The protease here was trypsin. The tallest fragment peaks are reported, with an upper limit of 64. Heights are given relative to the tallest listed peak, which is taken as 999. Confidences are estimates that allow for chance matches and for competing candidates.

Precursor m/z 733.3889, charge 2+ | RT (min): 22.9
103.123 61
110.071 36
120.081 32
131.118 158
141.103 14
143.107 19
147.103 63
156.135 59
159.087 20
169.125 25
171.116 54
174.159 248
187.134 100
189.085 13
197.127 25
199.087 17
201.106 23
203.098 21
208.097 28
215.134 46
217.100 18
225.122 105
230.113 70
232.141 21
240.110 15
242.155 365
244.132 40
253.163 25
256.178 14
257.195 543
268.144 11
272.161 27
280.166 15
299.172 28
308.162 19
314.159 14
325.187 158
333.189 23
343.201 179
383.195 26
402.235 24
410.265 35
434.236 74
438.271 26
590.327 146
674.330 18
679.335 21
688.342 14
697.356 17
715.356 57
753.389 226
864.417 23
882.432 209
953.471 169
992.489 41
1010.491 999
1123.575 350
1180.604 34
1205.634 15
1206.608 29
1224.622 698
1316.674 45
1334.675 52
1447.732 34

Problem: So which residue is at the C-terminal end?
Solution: R, that is, arginine.

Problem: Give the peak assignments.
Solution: y2 at 232.141 | y3 at 333.189 | y4 at 434.236 | y6 at 590.327 | y7 at 753.389 | y8 at 882.432 | y9 at 953.471 | y10 at 1010.491 | y11 at 1123.575 | y12 at 1224.622 | b3 at 343.201 | y8-H2O at 864.417 | y10-H2O at 992.489 | y12-H2O at 1206.608 | y13-H2O at 1334.675 | b2-NH3 at 225.122 | b3-H2O at 325.187 | b4-H2O at 438.271 | int(QT) at 230.113 | int(TIG) at 272.161

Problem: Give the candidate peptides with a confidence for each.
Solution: LQTIGAEYGVTTGR
Confidence: secure, 99%

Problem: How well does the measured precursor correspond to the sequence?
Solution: Theoretical m/z = 733.3859, thus error = +4.1 ppm.

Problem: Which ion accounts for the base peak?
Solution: m/z 1010.491: y10, the last 10 residues (GAEYGVTTGR), charge 1+.

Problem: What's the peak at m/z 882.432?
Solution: Identity of m/z 882.432: y8 - the last 8 residues (EYGVTTGR), charge 1+.